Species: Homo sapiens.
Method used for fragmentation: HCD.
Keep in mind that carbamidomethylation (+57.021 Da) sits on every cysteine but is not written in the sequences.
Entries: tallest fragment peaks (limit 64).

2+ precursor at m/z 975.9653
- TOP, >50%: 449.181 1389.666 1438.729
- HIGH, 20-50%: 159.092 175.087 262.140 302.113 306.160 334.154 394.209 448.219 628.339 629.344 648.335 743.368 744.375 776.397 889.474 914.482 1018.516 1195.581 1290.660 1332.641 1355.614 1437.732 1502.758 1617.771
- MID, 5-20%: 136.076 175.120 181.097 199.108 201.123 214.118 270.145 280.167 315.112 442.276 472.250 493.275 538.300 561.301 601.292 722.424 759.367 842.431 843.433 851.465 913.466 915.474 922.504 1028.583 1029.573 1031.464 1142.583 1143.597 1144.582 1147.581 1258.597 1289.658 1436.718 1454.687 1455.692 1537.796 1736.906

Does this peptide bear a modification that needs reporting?
No reportable modification.

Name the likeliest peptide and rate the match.
FWDLGGQEELQSLWDK, very strong

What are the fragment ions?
{"Imm-W": 159.092, "internal SL": 201.123, "y2": 262.140, "internal WD": 302.113, "a2": 306.160, "b2": 334.154, "y3": 448.219, "b3": 449.181, "y4": 561.301, "y5": 648.335, "y13-NH3^2": 743.368, "y6-NH3": 759.367, "y6": 776.397, "y7": 889.474, "y8": 1018.516, "y10-NH3": 1258.597, "y11": 1332.641, "y12": 1389.666, "y13": 1502.758, "y14": 1617.771}